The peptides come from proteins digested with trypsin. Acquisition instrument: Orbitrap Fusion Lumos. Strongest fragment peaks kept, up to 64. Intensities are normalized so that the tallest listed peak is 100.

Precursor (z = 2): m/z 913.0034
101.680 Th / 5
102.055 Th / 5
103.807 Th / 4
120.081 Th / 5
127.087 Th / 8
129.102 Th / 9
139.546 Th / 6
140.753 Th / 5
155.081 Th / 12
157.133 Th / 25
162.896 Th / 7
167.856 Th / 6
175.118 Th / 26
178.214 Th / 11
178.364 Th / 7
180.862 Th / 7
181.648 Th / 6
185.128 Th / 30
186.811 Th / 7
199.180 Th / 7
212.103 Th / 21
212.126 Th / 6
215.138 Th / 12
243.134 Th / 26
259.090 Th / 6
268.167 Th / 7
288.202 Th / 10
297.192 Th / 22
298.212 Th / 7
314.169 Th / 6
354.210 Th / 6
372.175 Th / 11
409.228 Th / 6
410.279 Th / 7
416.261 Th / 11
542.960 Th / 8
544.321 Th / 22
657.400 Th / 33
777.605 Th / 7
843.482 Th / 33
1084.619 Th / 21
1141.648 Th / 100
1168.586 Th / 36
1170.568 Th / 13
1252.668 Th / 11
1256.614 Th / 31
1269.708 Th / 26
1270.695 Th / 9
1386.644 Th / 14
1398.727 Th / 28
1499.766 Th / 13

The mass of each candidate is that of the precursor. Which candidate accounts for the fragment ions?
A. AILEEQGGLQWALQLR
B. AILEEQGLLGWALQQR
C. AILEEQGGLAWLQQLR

Selected: C, AILEEQGGLAWLQQLR.

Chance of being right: 0.99
What each peak is: 102.06 (E immonium) | 157.13 (a2+) | 175.12 (y1+) | 185.13 (b2+) | 215.14 (int(LE-CO)) | 243.13 (int(LE)) | 259.09 (int(EE)) | 288.20 (y2+) | 298.21 (b3+) | 372.18 (int(LEE)) | 416.26 (y3+) | 544.32 (y4+) | 657.40 (y5+) | 843.48 (y6+) | 1084.62 (y9+) | 1141.65 (y10+) | 1168.59 (b11+) | 1252.67 (y11-NH3+) | 1269.71 (y11+) | 1398.73 (y12+)